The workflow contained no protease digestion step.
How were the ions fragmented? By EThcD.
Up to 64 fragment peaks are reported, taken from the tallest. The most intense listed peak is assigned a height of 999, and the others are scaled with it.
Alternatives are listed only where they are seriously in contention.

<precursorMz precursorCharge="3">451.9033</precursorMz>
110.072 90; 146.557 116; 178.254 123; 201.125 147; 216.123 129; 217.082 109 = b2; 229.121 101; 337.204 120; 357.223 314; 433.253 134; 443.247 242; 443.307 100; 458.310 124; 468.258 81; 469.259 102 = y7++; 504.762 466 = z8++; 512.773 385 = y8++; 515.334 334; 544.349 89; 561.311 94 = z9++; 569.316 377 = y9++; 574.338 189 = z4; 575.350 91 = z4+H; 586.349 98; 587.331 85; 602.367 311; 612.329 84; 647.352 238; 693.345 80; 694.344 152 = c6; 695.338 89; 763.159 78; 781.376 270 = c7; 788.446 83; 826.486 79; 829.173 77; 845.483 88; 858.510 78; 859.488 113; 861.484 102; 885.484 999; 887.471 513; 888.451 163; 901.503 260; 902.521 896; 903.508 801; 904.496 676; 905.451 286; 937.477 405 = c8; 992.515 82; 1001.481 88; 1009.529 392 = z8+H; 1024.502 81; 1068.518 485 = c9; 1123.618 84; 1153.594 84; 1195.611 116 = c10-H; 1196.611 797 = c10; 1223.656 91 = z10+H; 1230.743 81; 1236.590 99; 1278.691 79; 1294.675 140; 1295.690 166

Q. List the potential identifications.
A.
  DTISPYSRMKR	99%